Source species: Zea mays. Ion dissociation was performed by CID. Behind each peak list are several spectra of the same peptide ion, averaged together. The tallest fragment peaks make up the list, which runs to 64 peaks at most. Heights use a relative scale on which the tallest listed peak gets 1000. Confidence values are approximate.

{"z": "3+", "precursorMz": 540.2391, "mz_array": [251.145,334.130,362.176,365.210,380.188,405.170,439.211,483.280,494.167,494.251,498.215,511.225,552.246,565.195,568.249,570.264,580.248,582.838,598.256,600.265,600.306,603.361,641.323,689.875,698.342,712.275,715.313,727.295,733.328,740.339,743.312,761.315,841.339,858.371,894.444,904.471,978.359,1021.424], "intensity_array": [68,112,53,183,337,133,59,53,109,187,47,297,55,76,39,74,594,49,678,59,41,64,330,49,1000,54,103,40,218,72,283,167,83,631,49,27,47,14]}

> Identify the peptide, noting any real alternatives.
HIEMSYC(cam)GFEAFK
Confidence in the match: 99%
Close rivals: nothing close

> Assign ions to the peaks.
{"365.21": "y3+", "494.25": "y4+", "641.32": "y5+", "698.34": "y6+", "858.37": "y7+", "1021.42": "y8+", "251.15": "b2+", "380.19": "b3+", "511.23": "b4+", "598.26": "b5+", "761.32": "b6+", "978.36": "b8+", "841.34": "y7-NH3+", "362.18": "b3-H2O+", "580.25": "b5-H2O+", "743.31": "b6-H2O+", "570.26": "a5+", "733.33": "a6+", "334.13": "internal GFE", "405.17": "internal GFEA", "494.17": "internal C(cam)GFE"}

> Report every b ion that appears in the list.
b2, b3, b4, b5, b6 and b8.

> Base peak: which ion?
m/z 698.342 is identified as y6+, representing the last 6 residues (GFEAFK), charge 1+.

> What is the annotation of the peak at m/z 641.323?
The annotation at m/z 641.323 is y5+, which stands for the last 5 residues (FEAFK), charge 1+.

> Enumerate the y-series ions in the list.
y3, y4, y5, y6, y7 and y8.